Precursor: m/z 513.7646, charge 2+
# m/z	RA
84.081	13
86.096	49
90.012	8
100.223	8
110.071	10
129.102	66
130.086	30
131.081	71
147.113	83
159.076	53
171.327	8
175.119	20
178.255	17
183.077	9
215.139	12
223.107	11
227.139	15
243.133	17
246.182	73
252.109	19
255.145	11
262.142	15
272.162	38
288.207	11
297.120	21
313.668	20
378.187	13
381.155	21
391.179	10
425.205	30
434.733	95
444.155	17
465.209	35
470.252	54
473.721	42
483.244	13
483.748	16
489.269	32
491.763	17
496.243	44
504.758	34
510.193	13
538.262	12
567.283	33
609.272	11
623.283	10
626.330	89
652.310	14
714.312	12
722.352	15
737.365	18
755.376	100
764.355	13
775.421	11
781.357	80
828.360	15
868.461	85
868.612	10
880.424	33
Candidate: SALEHNEVK (99%)
Monoisotopic mass: 1025.5142 Da | Cleavages seen: 8 of 8 | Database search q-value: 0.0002 | Measured neutral mass: 1025.515 Da | Order not shown by the fragments: none
Annotated peaks: 147.113: y1, 246.182: y2, 489.269: y4, 626.330: y5, 313.668: y5++, 755.376: y6, 378.187: y6++, 868.461: y7, 434.733: y7++, 470.252: y8++, 159.076: b2, 272.162: b3, 538.262: b5, 652.310: b6, 781.357: b7, 391.179: b7++, 880.424: b8, 129.102: y1-H2O, 130.086: y1-NH3, 737.365: y6-H2O, 131.081: a2, 504.758: precursor-H2O++, 215.139: LE-CO internal, 243.133: LE internal, 252.109: HN internal, 381.155: EHN internal, 84.081: imm. K-NH3, 86.096: imm. L/I, 110.071: imm. H
Probably co-isolated: EANM(+15.99)AAYDK (2+), giving 262.142: y2, 425.205: y3, 496.243: y4, 567.283: y5, 714.312: y6, 828.360: y7

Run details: Experimental condition: organism: Saccharomyces cerevisiae. The proteins were cleaved with trypsin. Fragmentation method: HCD.